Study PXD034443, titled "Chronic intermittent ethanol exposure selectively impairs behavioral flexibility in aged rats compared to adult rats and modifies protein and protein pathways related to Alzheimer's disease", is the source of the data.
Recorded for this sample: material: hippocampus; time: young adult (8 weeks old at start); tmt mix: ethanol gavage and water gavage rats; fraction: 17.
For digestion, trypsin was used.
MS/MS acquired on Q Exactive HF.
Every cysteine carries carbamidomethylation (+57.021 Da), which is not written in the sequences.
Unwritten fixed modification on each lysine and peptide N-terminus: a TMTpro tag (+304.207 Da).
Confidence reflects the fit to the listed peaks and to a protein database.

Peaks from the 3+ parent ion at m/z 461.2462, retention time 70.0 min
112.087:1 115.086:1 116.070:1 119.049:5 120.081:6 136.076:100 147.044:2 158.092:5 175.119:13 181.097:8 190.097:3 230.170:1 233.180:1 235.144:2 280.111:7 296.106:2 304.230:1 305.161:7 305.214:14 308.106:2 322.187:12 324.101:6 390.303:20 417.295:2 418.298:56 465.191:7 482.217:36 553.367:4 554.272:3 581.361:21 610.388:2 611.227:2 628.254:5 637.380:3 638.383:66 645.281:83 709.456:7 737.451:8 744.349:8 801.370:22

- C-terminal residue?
  Arginine (R)

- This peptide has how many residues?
  8 residues.

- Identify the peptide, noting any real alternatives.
  LYGVYCFR
Confidence in the match: 0.99

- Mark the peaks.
  imm. R-NH3 at 112.087 | imm. F at 120.081 | imm. Y at 136.076 | y1-NH3 at 158.092 | y1 at 175.119 | CF-CO internal at 280.111 | YC-CO internal at 296.106 | y2-NH3 at 305.161 | intact tag at 305.214 | CF internal at 308.106 | y2 at 322.187 | YC internal at 324.101 | a1 at 390.303 | b1 at 418.298 | y3-NH3 at 465.191 | y3 at 482.217 | a2 at 553.367 | b2 at 581.361 | a3 at 610.388 | y4-NH3 at 628.254 | b3 at 638.383 | y4 at 645.281 | a4 at 709.456 | b4 at 737.451 | y5 at 744.349 | y6 at 801.370

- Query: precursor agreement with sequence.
  m/z (calc) = 461.2468; error = -1.2 ppm.